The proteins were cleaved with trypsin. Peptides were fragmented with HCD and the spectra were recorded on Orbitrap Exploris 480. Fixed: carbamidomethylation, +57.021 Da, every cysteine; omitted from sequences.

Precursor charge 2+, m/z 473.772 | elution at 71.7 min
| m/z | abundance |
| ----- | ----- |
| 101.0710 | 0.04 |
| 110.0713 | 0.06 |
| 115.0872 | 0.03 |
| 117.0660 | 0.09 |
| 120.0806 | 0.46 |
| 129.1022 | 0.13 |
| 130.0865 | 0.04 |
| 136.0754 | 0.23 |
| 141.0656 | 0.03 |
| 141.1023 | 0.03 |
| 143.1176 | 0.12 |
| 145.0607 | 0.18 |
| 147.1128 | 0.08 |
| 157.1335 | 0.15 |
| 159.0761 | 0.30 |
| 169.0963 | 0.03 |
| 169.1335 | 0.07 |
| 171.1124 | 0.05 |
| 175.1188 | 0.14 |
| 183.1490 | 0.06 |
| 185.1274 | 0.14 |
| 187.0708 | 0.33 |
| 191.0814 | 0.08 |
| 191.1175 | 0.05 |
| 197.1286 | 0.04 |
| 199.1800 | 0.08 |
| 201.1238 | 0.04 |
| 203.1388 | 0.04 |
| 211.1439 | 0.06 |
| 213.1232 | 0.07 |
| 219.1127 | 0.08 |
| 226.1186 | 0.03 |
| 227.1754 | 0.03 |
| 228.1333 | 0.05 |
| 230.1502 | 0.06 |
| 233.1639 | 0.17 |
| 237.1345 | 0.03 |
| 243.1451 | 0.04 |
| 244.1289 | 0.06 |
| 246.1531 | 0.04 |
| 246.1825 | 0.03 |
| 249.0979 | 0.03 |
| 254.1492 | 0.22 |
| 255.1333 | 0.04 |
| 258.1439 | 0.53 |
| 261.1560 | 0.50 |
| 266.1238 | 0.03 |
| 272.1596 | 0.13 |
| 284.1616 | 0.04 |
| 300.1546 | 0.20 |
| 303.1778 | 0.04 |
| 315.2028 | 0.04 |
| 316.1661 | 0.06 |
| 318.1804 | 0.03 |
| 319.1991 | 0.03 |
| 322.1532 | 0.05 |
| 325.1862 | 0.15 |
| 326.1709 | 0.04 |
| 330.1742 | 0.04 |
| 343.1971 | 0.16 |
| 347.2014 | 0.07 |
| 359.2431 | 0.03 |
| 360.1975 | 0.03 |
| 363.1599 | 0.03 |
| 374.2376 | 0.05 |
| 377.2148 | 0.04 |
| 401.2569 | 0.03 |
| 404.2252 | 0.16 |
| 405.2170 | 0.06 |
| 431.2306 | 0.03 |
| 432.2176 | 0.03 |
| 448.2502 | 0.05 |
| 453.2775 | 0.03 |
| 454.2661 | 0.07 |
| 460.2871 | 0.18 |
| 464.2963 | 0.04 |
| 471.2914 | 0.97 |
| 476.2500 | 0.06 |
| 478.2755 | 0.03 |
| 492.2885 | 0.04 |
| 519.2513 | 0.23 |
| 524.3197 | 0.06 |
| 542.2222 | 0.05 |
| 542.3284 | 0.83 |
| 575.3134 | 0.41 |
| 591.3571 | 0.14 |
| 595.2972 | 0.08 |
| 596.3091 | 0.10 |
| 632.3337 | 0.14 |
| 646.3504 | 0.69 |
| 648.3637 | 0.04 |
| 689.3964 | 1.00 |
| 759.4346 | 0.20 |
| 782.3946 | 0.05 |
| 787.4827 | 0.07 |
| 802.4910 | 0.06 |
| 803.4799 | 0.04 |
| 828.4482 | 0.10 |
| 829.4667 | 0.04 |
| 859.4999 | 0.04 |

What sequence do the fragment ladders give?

For precursor m/z 473.772 and charge 2+: neutral mass 945.529 Da.

y ladder as read from the C-terminus, with water plus a proton (19.018) as the base:
y1 147.1128: +128.0950 = K
y2 261.1560: +114.0432 = N
y3 374.2376: +113.0816 = L/I
y4 471.2914: +97.0538 = P
y5 542.3284: +71.0370 = A
y6 689.3964: +147.0680 = F
y8 859.4999: +170.1035 = a gap that fits A + V, or G + L/I (order open)
From the last y ion to the whole peptide (MH+): 87.04 = S

For the b series, read from the N-terminus and start from a proton (1.007):
b2 145.0607: +144.0534 = a gap that fits G + S (order open)
b3 258.1439: +113.0832 = L/I
b4 405.2170: +147.0731 = F
b5 476.2500: +71.0330 = A

b 145.0607 plus y 859.4999 differs from the neutral mass plus two protons by 57.02 = G

With a calculated mass of 945.528 Da, SGLFAPINK is the matched peptide. The mass differences alone cannot distinguish L from I.

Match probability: 0.99
Annotated peaks: 117.0660 -> a2, 120.0806 -> immonium F, 129.1022 -> y1-H2O, 130.0865 -> y1-NH3, 141.1023 -> internal AP-CO, 143.1176 -> internal GL-CO, 145.0607 -> b2, 147.1128 -> y1, 169.0963 -> internal AP, 171.1124 -> internal GL, 183.1490 -> internal PI-CO, 191.1175 -> internal FA-CO, 211.1439 -> internal PI, 219.1127 -> internal FA, 228.1333 -> internal IN, 230.1502 -> a3, 243.1451 -> y2-H2O, 244.1289 -> y2-NH3, 258.1439 -> b3, 261.1560 -> y2, 316.1661 -> internal FAP, 318.1804 -> internal GLF, 325.1862 -> internal PIN, 374.2376 -> y3, 377.2148 -> a4, 405.2170 -> b4, 454.2661 -> y4-NH3, 471.2914 -> y4, 476.2500 -> b5, 542.3284 -> y5, 689.3964 -> y6, 859.4999 -> y8
Probably mixed in: LLQHVPVLDTGAR/3 at m/z 473.61, with 175.1188 -> y1, 227.1754 -> b2, 303.1778 -> y3, 404.2252 -> y4, 492.2885 -> b4, 519.2513 -> y5, 591.3571 -> b5, 632.3337 -> y6, 787.4827 -> b7